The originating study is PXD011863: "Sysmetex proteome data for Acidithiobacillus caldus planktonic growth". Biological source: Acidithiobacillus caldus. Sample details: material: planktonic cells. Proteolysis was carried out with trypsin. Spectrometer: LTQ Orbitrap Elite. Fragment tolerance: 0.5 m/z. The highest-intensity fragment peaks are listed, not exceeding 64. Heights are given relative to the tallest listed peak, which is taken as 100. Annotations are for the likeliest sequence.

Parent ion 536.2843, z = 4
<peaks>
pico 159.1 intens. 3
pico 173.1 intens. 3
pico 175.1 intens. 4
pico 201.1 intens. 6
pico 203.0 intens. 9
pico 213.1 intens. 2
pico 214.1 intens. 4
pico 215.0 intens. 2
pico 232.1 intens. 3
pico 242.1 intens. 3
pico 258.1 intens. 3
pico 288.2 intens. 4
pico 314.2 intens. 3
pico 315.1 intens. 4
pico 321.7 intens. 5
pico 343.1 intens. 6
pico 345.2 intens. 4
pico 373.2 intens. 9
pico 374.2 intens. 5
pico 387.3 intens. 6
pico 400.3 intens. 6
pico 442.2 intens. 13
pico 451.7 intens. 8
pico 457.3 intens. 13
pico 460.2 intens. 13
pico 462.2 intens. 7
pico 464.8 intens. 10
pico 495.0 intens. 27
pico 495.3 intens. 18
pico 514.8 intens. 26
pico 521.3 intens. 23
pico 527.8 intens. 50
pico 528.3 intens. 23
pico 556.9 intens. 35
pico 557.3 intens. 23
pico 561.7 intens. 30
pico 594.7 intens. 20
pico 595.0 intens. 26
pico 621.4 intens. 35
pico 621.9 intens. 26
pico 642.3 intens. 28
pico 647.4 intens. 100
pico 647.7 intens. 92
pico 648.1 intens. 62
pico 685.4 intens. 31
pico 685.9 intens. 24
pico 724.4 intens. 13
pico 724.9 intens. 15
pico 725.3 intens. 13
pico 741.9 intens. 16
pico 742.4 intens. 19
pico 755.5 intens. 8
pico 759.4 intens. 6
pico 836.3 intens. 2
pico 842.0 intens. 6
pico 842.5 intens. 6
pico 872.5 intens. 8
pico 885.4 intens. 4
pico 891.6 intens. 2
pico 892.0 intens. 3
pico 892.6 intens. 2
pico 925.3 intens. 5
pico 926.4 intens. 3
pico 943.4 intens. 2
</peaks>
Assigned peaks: [(175.1, "a2"), (203.0, "b2"), (343.1, "b4-H2O"), (400.3, "y6²⁺"), (457.3, "y11³⁺"), (460.2, "b5"), (464.8, "y7²⁺"), (495.0, "y12³⁺"), (521.3, "y8²⁺"), (528.3, "y13³⁺"), (556.9, "y9²⁺"), (561.7, "y14³⁺"), (595.0, "y15³⁺"), (621.4, "y10²⁺"), (642.3, "b7-H2O"), (647.4, "y17³⁺"), (685.4, "y11²⁺"), (741.9, "y12²⁺"), (755.5, "b8-H2O"), (842.0, "y14²⁺"), (891.6, "y15²⁺")]
Top candidate: SDSAVTVLQEALEENPRRK
How sure: confident
Modified residues: none; Chemical formula: C89H152N28O33; Mass error: +0.2 ppm; Intensity explained: 46%; Protein: Pilus assembly protein FimV (BAE27_00580, A0A1E7YR21); Species: Acidithiobacillus caldus; Neutral mass: 2141.108 Da